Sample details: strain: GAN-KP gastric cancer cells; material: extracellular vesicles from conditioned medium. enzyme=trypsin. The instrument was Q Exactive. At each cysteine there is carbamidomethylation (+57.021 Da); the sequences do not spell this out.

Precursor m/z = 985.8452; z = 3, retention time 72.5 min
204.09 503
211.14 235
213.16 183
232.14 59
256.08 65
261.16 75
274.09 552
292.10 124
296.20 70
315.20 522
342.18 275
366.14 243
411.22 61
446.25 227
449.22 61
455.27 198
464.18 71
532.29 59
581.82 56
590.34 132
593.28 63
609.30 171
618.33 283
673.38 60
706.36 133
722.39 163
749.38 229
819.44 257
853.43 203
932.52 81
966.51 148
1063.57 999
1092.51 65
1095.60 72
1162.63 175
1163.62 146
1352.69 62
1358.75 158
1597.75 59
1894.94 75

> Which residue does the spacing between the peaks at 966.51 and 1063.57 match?
Observed 97.06, residue mass 97.05, matched to proline (P).

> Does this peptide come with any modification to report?
Negative.

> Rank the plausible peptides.
LKEMGFIIYGNEDSPVVPLMLYMPAK
Reliability: almost certain, 99%
Not ruled out: none

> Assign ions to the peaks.
315.20	y3+
446.25	y4+
609.30	y5+
722.39	y6+
853.43	y7+
966.51	y8+
1063.57	y9+
532.29	y9++
1162.63	y10+
581.82	y10++
1358.75	y12+
706.36	b6+
819.44	b7+
932.52	b8+
1095.60	b9+
1597.75	b14+
211.14	int. PL
296.20	int. PVV
342.18	int. PLM
449.22	int. MGFI
455.27	int. PLML
464.18	int. YGNE
618.33	int. PLMLY

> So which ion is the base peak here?
m/z 1063.57, ion y9+, the last 9 residues (PLMLYMPAK), charge 1+.

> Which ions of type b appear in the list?
b6, b7, b8, b9 and b14.

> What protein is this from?
Serine palmitoyltransferase 2 (Sptlc2, P97363), residues 451 to 476; number of other genes with the same peptide: 1.

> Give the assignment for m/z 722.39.
m/z 722.39 is labelled y6+, which refers to the last 6 residues (LYMPAK), charge 1+.